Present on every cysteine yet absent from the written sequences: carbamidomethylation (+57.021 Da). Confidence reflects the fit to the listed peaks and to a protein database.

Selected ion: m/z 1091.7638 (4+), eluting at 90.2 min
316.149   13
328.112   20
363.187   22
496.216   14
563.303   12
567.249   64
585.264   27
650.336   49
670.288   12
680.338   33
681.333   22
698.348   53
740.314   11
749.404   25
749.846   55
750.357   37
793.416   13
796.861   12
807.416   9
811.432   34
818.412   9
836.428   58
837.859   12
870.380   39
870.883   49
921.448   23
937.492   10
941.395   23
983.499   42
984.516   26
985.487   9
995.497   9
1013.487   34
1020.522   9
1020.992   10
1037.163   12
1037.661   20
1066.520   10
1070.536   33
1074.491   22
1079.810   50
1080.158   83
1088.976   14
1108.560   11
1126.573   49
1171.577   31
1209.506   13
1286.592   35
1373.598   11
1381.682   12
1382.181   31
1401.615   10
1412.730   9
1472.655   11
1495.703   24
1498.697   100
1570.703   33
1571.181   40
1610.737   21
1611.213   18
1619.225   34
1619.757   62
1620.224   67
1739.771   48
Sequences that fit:
- EQQQALLSDLPPELEEMDFNHASLEPDDTSFSVSSLSEK via the M+1 peak 90%
Modifications: none
Formula: C187H288N46O72S
Monoisotopic mass: 4362.0009 Da
Intensity explained: 53%
From protein: Highly divergent homeobox (HDX, Q7Z353)
Position in protein: 646-684
Taxon: Homo sapiens
Order taken from the database: E1-A5, S8-D9, P12-E25, S35-L36, S37-K39
Ion assignments: 316.149 -> internal-LSD | 328.112 -> internal-PDD | 363.187 -> y3+ | 496.216 -> b4-H2O+ | 563.303 -> y5+ | 567.249 -> b5-H2O+ | 585.264 -> b5+ | 650.336 -> y6+ | 680.338 -> b6-H2O+ | 698.348 -> b6+ | 749.404 -> y7+ | 749.846 -> y14++ | 793.416 -> b7-H2O+ | 811.432 -> b7+ | 818.412 -> y8-H2O+ | 836.428 -> y8+ | 983.499 -> y9+ | 1013.487 -> b9+ | 1070.536 -> y10+ | 1079.810 -> y29+++ | 1108.560 -> b10-H2O+ | 1126.573 -> b10+ | 1171.577 -> y11+ | 1286.592 -> y12+ | 1401.615 -> y13+ | 1498.697 -> y14+ | 1570.703 -> y28++ | 1619.225 -> y29++

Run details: Sample origin: Homo sapiens. The sample: strain: U2OS; treatment: hydroxyurea; time: 24 h; extract: His10-SUMO-2 conjugate purification (denaturing). Protease used: trypsin. The spectra were recorded with HCD fragmentation.